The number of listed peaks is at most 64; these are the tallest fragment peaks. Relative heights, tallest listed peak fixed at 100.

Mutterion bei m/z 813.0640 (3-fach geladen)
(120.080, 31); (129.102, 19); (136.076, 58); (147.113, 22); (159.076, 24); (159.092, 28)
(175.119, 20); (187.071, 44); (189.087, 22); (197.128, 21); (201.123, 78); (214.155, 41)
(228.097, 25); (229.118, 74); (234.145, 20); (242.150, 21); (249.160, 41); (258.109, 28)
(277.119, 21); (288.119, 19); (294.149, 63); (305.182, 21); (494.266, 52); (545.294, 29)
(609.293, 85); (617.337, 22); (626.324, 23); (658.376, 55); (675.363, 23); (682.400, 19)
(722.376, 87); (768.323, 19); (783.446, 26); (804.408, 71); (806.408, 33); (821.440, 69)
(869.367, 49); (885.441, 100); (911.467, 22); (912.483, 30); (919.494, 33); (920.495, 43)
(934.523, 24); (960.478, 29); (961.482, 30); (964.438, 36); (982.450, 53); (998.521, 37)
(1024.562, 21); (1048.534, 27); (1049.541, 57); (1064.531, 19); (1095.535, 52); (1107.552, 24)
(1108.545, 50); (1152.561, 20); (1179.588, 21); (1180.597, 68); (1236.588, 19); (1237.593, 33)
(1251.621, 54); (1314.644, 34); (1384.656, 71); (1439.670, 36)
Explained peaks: 147.11 [y1 +K] | 294.15 [y2 +M(ox)] | 494.27 [y4 +SI] | 609.29 [y5 +D] | 722.38 [y6 +L] | 885.44 [y7 +Y] | 998.52 [y8 +L] | 229.12 [b2 +VE] | 768.32 [b7] | 869.37 [b8 +T] | 982.45 [b9 +I] | 1095.54 [b10 +L] | 1152.56 [b11 +G] | 1439.67 [b14 +TGE] | 129.10 [y1-H2O] | 545.29 [y5-CH4SO] | 658.38 [y6-CH4SO] | 821.44 [y7-CH4SO] | 934.52 [y8-CH4SO] | 964.44 [b9-H2O] | 201.12 [a2] | 288.12 [internal TGE] | 136.08 [immonium Y]
Sequence: VEESGEHTILGTGELYLDSIM(ox)K (99%)
Matched intensity: 46% | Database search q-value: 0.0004 | Neutral mass: 2436.170 Da | Residues whose order the peaks leave open: V1-E2, E3-H7, T12-E14, S19-I20

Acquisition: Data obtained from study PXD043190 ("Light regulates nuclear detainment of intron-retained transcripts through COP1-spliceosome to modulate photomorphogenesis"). The sample originates from Arabidopsis thaliana. Sample details: genotype: DCS3 overexpression (HA tag); treatment: immunoprecipitation bait DCS3 (HA tag). Proteins were proteolysed with trypsin. Instrument: Orbitrap Fusion; fragmentation: HCD.